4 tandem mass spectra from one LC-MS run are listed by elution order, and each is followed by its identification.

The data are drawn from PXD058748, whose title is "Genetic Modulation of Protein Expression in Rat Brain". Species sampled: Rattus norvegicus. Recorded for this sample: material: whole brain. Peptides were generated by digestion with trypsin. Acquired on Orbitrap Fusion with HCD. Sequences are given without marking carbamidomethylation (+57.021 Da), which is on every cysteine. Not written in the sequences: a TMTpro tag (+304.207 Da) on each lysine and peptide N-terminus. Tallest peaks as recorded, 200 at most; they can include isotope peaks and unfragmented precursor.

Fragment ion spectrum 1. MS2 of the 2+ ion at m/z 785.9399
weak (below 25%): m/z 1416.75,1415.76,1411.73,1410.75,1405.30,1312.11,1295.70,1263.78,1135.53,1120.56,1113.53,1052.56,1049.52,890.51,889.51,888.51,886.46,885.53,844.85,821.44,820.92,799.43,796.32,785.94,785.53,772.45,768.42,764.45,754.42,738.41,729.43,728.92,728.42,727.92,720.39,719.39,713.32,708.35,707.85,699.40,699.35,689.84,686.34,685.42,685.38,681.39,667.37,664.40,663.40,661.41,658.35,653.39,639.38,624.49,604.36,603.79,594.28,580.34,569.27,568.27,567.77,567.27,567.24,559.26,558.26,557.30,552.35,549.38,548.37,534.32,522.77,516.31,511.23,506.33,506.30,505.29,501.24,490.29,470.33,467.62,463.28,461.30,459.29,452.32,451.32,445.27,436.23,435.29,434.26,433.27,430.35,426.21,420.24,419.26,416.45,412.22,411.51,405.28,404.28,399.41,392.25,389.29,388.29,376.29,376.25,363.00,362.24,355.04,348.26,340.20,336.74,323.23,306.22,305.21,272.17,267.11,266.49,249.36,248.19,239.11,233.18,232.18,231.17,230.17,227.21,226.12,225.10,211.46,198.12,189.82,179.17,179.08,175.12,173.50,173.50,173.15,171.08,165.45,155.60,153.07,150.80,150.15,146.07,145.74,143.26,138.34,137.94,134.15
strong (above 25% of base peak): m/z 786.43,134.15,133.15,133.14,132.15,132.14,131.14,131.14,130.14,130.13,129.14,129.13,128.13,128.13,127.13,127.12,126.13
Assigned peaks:
| m/z | ion |
|---|---|
| 126.13 | reporter |
| 127.12 | reporter |
| 127.13 | reporter |
| 128.13 | reporter |
| 128.13 | reporter |
| 129.13 | reporter |
| 129.14 | reporter |
| 130.13 | reporter |
| 130.14 | reporter |
| 131.14 | reporter |
| 131.14 | reporter |
| 132.14 | reporter |
| 132.15 | reporter |
| 133.14 | reporter |
| 133.15 | reporter |
| 134.15 | reporter |
| 134.15 | reporter |
| 305.21 | tag ion |
| 306.22 | tag ion isotope |
| 392.25 | a1 |
| 420.24 | b1 |
| 451.32 | y1 |
| 452.32 | y1 isotope |
| 557.30 | b2 |
| 658.35 | a3 |
| 685.42 | y3 |
| 686.34 | b3 |
| 772.45 | y4 |
| 785.94 | parent++ |
| 799.43 | b4 |
| 885.53 | y5 |
| 886.46 | b5 |
| 1049.52 | b6 |
| 1120.56 | b7 |
Putative IDs:
  DHEISYAK - fairly high

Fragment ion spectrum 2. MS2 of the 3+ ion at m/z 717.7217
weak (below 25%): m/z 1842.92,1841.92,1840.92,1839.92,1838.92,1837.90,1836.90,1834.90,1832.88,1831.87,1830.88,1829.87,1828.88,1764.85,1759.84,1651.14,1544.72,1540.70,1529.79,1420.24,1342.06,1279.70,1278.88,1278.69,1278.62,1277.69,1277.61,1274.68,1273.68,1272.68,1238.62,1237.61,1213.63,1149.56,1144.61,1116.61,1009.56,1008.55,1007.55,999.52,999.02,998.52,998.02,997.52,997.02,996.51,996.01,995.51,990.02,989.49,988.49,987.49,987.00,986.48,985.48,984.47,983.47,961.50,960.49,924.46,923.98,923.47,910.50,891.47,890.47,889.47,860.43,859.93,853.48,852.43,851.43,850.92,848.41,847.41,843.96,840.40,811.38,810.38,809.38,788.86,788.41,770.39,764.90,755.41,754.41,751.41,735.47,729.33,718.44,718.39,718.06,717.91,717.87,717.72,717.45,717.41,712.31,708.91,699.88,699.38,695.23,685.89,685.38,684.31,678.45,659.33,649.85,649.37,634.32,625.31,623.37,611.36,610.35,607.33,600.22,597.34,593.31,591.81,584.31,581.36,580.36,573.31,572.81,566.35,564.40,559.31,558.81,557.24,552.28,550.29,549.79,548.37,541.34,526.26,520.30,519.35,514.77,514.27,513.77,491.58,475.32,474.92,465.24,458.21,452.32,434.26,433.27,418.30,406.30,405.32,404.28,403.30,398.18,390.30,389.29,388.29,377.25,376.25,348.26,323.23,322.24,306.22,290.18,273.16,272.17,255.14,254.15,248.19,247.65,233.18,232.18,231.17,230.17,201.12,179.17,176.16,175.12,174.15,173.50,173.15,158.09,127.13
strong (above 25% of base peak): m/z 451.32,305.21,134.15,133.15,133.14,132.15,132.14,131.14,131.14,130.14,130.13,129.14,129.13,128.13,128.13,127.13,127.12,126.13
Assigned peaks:
| m/z | ion |
|---|---|
| 126.13 | reporter |
| 127.12 | reporter |
| 127.13 | reporter |
| 127.13 | reporter |
| 128.13 | reporter |
| 128.13 | reporter |
| 129.13 | reporter |
| 129.14 | reporter |
| 130.13 | reporter |
| 130.14 | reporter |
| 131.14 | reporter |
| 131.14 | reporter |
| 132.14 | reporter |
| 132.15 | reporter |
| 133.14 | reporter |
| 133.15 | reporter |
| 134.15 | reporter |
| 254.15 | internal-PGV |
| 305.21 | tag ion |
| 306.22 | tag ion isotope |
| 451.32 | y1 |
| 452.32 | y1 isotope |
| 465.24 | b1 |
| 552.28 | b2 |
| 557.24 | internal-PGVMGD |
| 566.35 | y2 |
| 572.81 | b4++ |
| 573.31 | b4++ isotope |
| 623.37 | y3 |
| 649.85 | b6++ |
| 684.31 | a3 |
| 699.38 | b7++ |
| 699.88 | b7++ isotope |
| 712.31 | b3 |
| 717.72 | parent+++ |
| 718.06 | parent+++ isotope |
| 718.39 | parent+++ 2nd isotope |
| 754.41 | y4 |
| 755.41 | y4 isotope |
| 764.90 | b8++ |
| 843.96 | y10++ |
| 850.92 | b10++ |
| 851.43 | b10++ isotope |
| 853.48 | y5 |
| 910.50 | y6 |
| 1007.55 | y7 |
| 1008.55 | y7 isotope |
| 1009.56 | y7 2nd isotope |
| 1116.61 | a4 |
| 1144.61 | b4 |
Putative IDs:
  CSCKPGVMGDK - high

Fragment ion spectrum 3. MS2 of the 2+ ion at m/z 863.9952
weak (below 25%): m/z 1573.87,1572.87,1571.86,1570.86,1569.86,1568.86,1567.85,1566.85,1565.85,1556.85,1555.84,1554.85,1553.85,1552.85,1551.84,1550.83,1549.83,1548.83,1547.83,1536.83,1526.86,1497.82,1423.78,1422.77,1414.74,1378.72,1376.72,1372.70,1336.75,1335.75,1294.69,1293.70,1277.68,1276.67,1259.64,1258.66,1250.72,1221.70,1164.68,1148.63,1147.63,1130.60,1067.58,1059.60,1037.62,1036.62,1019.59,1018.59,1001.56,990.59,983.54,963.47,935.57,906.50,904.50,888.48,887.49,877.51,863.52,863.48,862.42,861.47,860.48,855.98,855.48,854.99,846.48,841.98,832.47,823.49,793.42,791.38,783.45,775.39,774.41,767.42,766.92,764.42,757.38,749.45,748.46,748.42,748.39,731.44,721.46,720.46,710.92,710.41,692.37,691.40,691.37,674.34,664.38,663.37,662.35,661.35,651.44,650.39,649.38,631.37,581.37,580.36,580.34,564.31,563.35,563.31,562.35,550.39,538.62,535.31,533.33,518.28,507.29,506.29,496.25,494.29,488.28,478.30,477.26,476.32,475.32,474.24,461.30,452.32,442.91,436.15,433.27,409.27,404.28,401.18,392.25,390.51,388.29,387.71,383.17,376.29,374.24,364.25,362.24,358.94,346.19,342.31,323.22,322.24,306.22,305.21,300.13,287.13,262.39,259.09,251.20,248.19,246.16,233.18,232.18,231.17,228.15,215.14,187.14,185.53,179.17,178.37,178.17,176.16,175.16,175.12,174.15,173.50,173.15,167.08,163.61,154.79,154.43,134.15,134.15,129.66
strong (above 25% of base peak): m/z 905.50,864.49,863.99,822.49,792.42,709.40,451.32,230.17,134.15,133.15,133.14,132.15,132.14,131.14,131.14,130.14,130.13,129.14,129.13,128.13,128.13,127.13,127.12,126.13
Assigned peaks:
| m/z | ion |
|---|---|
| 126.13 | reporter |
| 127.12 | reporter |
| 127.13 | reporter |
| 128.13 | reporter |
| 128.13 | reporter |
| 129.13 | reporter |
| 129.14 | reporter |
| 130.13 | reporter |
| 130.14 | reporter |
| 131.14 | reporter |
| 131.14 | reporter |
| 132.14 | reporter |
| 132.15 | reporter |
| 133.14 | reporter |
| 133.15 | reporter |
| 134.15 | reporter |
| 134.15 | reporter |
| 134.15 | reporter |
| 187.14 | internal-TI-CO |
| 215.14 | internal-TI |
| 259.09 | internal-EE |
| 287.13 | internal-GQT |
| 300.13 | internal-NGQ |
| 305.21 | tag ion |
| 306.22 | tag ion isotope |
| 364.25 | a1 |
| 392.25 | b1 |
| 401.18 | internal-NGQT |
| 451.32 | y1 |
| 452.32 | y1 isotope |
| 478.30 | a2 |
| 488.28 | b2-H2O |
| 506.29 | b2 |
| 507.29 | b2 isotope |
| 535.31 | a3 |
| 562.35 | y2-H2O |
| 563.31 | b3 |
| 563.35 | y2-H2O isotope |
| 564.31 | b3 isotope |
| 580.36 | y2 |
| 581.37 | y2 isotope |
| 663.37 | a4 |
| 664.38 | a4 isotope |
| 674.34 | b4-NH3 |
| 691.37 | b4 |
| 691.40 | y3-H2O |
| 692.37 | b4 isotope |
| 709.40 | y3 |
| 710.41 | y3 isotope |
| 764.42 | a5 |
| 774.41 | b5-H2O |
| 775.39 | b5-NH3 |
| 792.42 | b5 |
| 793.42 | b5 isotope |
| 822.49 | y4 |
| 823.49 | y4 isotope |
| 854.99 | parent-H2O++ |
| 855.48 | parent-NH3++ |
| 855.98 | parent-NH3++ isotope |
| 863.99 | parent++ |
| 864.49 | parent++ isotope |
| 877.51 | a6 |
| 887.49 | b6-H2O |
| 888.48 | b6-NH3 |
| 905.50 | b6 |
| 906.50 | b6 isotope |
| 935.57 | y5 |
| 990.59 | a7 |
| 1001.56 | b7-NH3 |
| 1018.59 | b7 |
| 1019.59 | b7 isotope |
| 1036.62 | y6 |
| 1037.62 | y6 isotope |
| 1130.60 | b8-NH3 |
| 1147.63 | b8 |
| 1148.63 | b8 isotope |
| 1164.68 | y7 |
| 1221.70 | y8 |
| 1258.66 | b9-H2O |
| 1259.64 | b9-NH3 |
| 1276.67 | b9 |
| 1277.68 | b9 isotope |
| 1335.75 | y9 |
| 1336.75 | y9 isotope |
Putative IDs:
  SNGQTIIEEK - high

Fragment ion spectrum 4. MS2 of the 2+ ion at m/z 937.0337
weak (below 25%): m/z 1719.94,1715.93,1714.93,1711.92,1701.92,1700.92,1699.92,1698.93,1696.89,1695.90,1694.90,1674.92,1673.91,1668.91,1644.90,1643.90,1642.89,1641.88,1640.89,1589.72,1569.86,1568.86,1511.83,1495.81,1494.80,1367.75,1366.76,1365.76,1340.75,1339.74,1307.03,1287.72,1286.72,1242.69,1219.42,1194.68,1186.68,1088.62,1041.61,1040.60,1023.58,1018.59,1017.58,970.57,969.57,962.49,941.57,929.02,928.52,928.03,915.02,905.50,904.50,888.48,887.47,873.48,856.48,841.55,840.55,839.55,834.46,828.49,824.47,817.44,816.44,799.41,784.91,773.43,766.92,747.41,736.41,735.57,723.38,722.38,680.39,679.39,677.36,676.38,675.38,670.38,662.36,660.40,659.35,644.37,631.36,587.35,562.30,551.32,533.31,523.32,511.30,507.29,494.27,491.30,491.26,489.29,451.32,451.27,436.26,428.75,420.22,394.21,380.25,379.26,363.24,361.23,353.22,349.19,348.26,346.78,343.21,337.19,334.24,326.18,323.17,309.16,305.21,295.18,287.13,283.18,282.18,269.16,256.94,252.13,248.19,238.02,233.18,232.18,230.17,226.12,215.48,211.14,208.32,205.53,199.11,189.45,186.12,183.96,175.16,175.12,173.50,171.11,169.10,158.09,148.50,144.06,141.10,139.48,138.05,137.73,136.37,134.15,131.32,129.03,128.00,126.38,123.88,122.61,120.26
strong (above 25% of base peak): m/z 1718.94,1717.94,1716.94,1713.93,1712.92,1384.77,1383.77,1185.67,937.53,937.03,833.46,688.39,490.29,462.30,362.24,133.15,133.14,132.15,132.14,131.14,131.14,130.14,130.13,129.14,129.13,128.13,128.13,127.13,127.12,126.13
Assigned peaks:
| m/z | ion |
|---|---|
| 126.13 | reporter |
| 127.12 | reporter |
| 127.13 | reporter |
| 128.13 | reporter |
| 128.13 | reporter |
| 129.13 | reporter |
| 129.14 | reporter |
| 130.13 | reporter |
| 130.14 | reporter |
| 131.14 | reporter |
| 131.14 | reporter |
| 132.14 | reporter |
| 132.15 | reporter |
| 133.14 | reporter |
| 133.15 | reporter |
| 134.15 | reporter |
| 141.10 | internal-PA-CO |
| 158.09 | y1-NH3 |
| 169.10 | internal-PA |
| 171.11 | internal-PT-CO |
| 175.12 | y1 |
| 199.11 | internal-PT |
| 226.12 | internal-QP |
| 252.13 | internal-PGP |
| 282.18 | internal-PAL |
| 305.21 | tag ion |
| 323.17 | internal-APGP |
| 326.18 | y3-NH3 |
| 334.24 | a1 |
| 337.19 | internal-PAPA |
| 343.21 | y3 |
| 353.22 | internal-PALA |
| 362.24 | b1 |
| 363.24 | b1 isotope |
| 420.22 | internal-PGPAP |
| 462.30 | a2 |
| 490.29 | b2 |
| 491.26 | internal-PGPAPA |
| 491.30 | b2 isotope |
| 494.27 | y5-NH3 |
| 507.29 | internal-PALAPG |
| 511.30 | y5 |
| 551.32 | internal-PTPALA |
| 587.35 | b3 |
| 660.40 | a4 |
| 662.36 | y7-NH3 |
| 670.38 | b4-H2O |
| 679.39 | y7 |
| 680.39 | y7 isotope |
| 688.39 | b4 |
| 736.41 | y8 |
| 747.41 | y16-H2O++ |
| 816.44 | y9-NH3 |
| 817.44 | y9-NH3 isotope |
| 828.49 | a6 |
| 833.46 | y9 |
| 834.46 | y9 isotope |
| 856.48 | b6 |
| 887.47 | y10-NH3 |
| 888.48 | y10-NH3 isotope |
| 904.50 | y10 |
| 905.50 | y10 isotope |
| 928.03 | parent-H2O++ |
| 928.52 | parent-NH3++ |
| 929.02 | parent-NH3++ isotope |
| 937.03 | parent++ |
| 937.53 | parent++ isotope |
| 941.57 | a7 |
| 969.57 | b7 |
| 970.57 | b7 isotope |
| 1017.58 | y11 |
| 1018.59 | y11 isotope |
| 1023.58 | b8-NH3 |
| 1040.60 | b8 |
| 1041.61 | b8 isotope |
| 1088.62 | y12 |
| 1185.67 | y13 |
| 1186.68 | y13 isotope |
| 1194.68 | b10 |
| 1286.72 | y14 |
| 1287.72 | y14 isotope |
| 1365.76 | y15-H2O |
| 1366.76 | y15-NH3 |
| 1367.75 | y15-NH3 isotope |
| 1383.77 | y15 |
| 1384.77 | y15 isotope |
| 1494.80 | y16-NH3 |
| 1495.81 | y16-NH3 isotope |
| 1511.83 | y16 |
Putative IDs:
  GQPTPALAPGPAPAPAR - high